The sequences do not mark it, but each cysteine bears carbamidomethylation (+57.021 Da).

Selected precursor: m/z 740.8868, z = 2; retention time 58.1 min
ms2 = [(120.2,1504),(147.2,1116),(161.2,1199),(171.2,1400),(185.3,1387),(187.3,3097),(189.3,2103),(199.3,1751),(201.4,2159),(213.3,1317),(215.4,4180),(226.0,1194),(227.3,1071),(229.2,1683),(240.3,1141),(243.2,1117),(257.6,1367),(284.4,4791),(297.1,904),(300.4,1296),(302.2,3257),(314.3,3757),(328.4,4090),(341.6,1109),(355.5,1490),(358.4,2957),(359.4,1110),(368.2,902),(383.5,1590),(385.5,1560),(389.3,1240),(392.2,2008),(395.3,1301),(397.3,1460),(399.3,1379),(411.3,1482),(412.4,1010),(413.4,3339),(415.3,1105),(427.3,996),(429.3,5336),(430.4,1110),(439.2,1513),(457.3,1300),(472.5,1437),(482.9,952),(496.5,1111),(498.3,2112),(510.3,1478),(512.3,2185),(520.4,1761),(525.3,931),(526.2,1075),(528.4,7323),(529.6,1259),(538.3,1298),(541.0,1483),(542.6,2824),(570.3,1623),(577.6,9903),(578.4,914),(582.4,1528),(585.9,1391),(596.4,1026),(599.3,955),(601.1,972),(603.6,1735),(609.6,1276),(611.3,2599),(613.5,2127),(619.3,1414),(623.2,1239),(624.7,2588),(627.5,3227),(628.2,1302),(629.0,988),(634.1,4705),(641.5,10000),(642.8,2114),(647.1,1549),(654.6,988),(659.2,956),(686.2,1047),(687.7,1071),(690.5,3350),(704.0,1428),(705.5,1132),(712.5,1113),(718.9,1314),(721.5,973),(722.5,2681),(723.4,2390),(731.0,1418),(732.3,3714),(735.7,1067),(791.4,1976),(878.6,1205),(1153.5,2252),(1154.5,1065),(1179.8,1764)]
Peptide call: GMLSTISTAVQSTGK
Probability correct: 0.99
Other candidates: n/a
Molecular formula: C61H109N17O23S | Monoisotopic mass: 1479.7603 Da | Precursor error: -0.8 ppm | Share of listed intensity explained: 19% | Species: Mus musculus | Order not shown by the fragments: G1-M2, S7-T8, S12-G14
Annotation: y1 at 147.2; a2 at 161.2; b2-H2O at 171.2; b2 at 189.3; b3-H2O at 284.4; b3 at 302.2; b4 at 389.3; y4 at 392.2; y10++ at 496.5; y5 at 520.4; b6 at 603.6; y6 at 619.3; y13++ at 647.1; y7 at 690.5; precursor-H2O++ at 732.3; b8 or y8 at 791.4; y9 at 878.6; y12 at 1179.8

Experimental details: Organisms in this study: Homo sapiens and Mus musculus. Sample conditions: genotype: Abca4-/-Rdh8-/- double knockout; material: retina. Protease used: trypsin. Run on Orbitrap Fusion Lumos, fragmented with HCD. Fragment tolerance: 0.5 m/z.